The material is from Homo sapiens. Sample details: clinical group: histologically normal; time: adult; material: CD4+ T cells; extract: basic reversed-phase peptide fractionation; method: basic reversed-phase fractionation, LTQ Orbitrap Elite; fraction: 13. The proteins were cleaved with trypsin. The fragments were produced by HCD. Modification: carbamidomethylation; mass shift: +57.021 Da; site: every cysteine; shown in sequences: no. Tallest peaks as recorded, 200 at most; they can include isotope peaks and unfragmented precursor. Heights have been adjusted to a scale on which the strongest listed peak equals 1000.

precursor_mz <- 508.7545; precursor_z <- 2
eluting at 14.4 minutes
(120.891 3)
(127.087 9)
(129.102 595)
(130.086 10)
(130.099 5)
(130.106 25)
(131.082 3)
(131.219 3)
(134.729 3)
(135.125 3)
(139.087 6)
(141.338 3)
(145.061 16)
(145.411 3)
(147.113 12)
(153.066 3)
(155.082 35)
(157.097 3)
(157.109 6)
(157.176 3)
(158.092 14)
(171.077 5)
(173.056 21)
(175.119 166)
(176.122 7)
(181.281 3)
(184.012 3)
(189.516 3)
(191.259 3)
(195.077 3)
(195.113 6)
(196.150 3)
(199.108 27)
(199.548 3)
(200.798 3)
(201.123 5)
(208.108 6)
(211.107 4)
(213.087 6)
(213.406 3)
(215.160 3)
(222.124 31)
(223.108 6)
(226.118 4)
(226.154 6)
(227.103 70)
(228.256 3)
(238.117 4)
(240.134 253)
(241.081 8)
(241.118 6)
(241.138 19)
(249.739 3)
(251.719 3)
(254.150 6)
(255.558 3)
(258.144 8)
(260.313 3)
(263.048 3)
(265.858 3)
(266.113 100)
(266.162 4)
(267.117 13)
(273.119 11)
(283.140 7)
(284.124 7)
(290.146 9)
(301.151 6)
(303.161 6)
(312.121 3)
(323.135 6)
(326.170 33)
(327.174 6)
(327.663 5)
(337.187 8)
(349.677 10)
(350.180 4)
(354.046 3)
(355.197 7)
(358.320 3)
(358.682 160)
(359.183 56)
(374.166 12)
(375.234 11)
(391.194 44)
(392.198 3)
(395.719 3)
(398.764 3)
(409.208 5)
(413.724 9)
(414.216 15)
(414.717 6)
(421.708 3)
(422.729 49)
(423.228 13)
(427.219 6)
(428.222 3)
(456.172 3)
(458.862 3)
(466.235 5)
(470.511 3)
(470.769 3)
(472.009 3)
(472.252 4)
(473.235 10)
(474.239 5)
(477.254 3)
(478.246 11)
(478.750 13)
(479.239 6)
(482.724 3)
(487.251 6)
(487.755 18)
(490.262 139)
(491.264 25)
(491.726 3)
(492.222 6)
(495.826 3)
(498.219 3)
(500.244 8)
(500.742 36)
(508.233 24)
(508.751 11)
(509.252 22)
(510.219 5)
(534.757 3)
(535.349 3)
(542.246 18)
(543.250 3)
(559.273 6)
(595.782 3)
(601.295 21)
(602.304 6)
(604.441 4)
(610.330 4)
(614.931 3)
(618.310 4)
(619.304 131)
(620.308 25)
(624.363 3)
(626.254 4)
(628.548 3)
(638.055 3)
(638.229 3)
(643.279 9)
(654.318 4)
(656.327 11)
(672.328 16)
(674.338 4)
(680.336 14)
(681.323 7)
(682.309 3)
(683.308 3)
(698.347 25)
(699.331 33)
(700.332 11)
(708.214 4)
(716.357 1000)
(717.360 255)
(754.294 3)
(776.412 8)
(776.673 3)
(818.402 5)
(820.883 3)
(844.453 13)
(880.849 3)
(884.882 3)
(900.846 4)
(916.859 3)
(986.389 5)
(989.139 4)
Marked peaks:
mz,ion
175.119,y1
290.146,y2
391.194,y3
490.262,y4
619.304,y5
716.357,y6
358.682,y6^2
844.453,y7
422.729,y7^2
173.056,b1
301.151,b2
157.109,y1-H2O
158.092,y1-NH3
273.119,y2-NH3
374.166,y3-NH3
472.252,y4-H2O
473.235,y4-NH3
601.295,y5-H2O
698.347,y6-H2O
699.331,y6-NH3
349.677,y6-H2O^2
413.724,y7-H2O^2
414.216,y7-NH3^2
283.140,b2-H2O
284.124,b2-NH3
145.061,a1
500.244,precursor-NH3^2
508.751,precursor^2
199.108,int PE-CO
201.123,int VT
226.154,int KP
227.103,int PE
326.170,int PEV
337.187,int KPE-H2O
355.197,int KPE
427.219,int PEVT
542.246,int PEVTD
176.122,y1 iso1
327.174,int PEV iso1
350.180,y6-H2O^2 iso1
359.183,y6^2 iso1
392.198,y3 iso1
414.717,y7-NH3^2 iso1
423.228,y7^2 iso1
428.222,int PEVT iso1
474.239,y4-NH3 iso1
491.264,y4 iso1
543.250,int PEVTD iso1
602.304,y5-H2O iso1
620.308,y5 iso1
700.332,y6-NH3 iso1
717.360,y6 iso1
Best match: [Carbamyl]-EKPEVTDR [very high, 99%]
PTMs: carbamylation on the N-terminus
Monoisotopic mass: 1015.4934 Da
Precursor error: +1.0 ppm
Matched intensity: 61%
Bonds covered: 7 of 7
Organism: Homo sapiens
Stretches of unproven order: none